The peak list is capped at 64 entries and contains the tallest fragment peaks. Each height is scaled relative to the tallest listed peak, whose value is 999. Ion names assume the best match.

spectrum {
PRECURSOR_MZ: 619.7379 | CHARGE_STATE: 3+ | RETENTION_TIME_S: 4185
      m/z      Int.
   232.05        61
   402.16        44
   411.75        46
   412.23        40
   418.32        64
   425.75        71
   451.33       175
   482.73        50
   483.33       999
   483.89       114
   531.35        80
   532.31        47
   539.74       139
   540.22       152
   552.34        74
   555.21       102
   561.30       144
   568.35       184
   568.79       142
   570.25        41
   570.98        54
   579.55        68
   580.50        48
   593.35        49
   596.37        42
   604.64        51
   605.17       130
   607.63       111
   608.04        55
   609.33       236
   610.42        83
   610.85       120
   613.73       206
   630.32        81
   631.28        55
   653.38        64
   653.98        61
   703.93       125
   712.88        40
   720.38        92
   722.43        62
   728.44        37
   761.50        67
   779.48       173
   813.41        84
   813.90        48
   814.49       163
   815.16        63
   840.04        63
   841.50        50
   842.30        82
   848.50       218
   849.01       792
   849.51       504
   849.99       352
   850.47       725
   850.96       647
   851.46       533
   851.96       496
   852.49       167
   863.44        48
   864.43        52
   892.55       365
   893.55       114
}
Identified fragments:
- 451.33: y1+ +K[TMTpro]
- 552.34: y2+ +T
- 609.33: y3+ +G
- 722.43: y4+ +L
- 779.48: y5+ +G
- 892.55: y6+ +L
- 720.38: y8++ +K[TMTpro]D
- 418.32: b1+ +[TMTpro]-L
- 850.47: b2+ +K[TMTpro]
- 425.75: b2++
- 483.33: b3++ +D
- 540.22: b4++ +L
- 568.35: b5++ +G
- 653.38: b7++ +LG
- 703.93: b8++ +T
- 761.50: y5-H2O+
- 613.73: parent-H2O+++
- 610.42: y3+ M+1
- 893.55: y6+ M+1
First choice: [TMTpro]-LK[TMTpro]DLGLGTK[TMTpro]
Match probability: 99%
Alternative assignments: none in contention
Mods: a TMTpro tag on the N-terminus, a TMTpro tag on K2 and a TMTpro tag on K9
Molecular formula: C66[13C]21H152N14[15N]6O22
Calculated mass: 1856.1917 Da
Matched intensity: 39%
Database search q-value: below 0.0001
Protein match: proline dehydrogenase (KY5_5679, A0A291QGP9)
Organism: Streptomyces formicae
Residues whose order the peaks leave open: none

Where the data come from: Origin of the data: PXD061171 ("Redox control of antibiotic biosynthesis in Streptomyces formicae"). The sample derives from Streptomyces formicae. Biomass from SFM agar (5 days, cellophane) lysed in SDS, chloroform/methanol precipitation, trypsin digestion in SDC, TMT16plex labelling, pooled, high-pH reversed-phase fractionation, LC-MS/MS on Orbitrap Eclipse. The sample: material: whole-cell biomass; medium: SFM agar; time: 5 days growth. Proteins were subjected to digestion with trypsin. Acquisition details: instrument Orbitrap Eclipse, fragmentation CID. MS2 resolution: low (0.5 m/z tolerance).